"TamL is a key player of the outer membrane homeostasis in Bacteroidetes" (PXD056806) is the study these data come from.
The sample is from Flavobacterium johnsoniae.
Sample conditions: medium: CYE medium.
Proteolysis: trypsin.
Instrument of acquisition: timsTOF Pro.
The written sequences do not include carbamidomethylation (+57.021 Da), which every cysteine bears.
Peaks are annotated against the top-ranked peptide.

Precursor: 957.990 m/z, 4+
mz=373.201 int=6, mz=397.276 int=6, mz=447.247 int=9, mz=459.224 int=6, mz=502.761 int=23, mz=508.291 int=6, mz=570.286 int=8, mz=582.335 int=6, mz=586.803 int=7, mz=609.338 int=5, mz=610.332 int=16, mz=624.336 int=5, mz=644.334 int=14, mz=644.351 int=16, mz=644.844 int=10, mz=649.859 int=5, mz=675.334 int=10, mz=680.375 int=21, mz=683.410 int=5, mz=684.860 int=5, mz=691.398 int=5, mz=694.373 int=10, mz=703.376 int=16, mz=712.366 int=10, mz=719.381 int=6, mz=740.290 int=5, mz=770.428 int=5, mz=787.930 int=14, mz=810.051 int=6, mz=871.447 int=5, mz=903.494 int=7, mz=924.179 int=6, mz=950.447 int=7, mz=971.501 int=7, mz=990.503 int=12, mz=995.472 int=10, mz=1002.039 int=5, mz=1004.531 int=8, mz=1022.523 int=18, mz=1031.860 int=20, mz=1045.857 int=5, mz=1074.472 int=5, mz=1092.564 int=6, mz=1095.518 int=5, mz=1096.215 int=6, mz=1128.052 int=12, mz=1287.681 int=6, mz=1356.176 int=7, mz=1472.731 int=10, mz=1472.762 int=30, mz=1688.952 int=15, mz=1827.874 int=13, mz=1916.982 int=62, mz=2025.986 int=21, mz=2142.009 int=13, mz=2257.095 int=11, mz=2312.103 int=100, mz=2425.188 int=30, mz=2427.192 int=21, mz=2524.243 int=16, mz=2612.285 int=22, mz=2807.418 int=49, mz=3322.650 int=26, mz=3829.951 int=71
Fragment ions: b11-H2O++ at 502.761, b5 at 508.291, b6 at 609.338, b14-H2O++ at 644.334, b7 at 680.375, b8-H2O at 719.381, b17++ at 787.930, y8 at 995.472, b11-H2O at 1004.531, b11 at 1022.523, y21++ at 1128.052, b14-H2O at 1287.681, y16 at 1827.874, y20 at 2142.009, y22 at 2312.103, y23 at 2425.188, y24 at 2524.243, y27 at 2807.418
Likeliest peptide: GHTVLTAGPSTPVSVLGLDGAATAGDKFNVFEDEKEAK
Assignment confidence: 90%
Other possibilities: none found
Modified residues: none
Molecular formula: C168H266N44O58
Share of listed intensity explained: 39%
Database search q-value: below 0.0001
Taxon: Flavobacterium johnsoniae
Order not fixed by the main ion series: G1-L5, G8-T11, P12-S14, D19-A22, T23-V30, F31-K38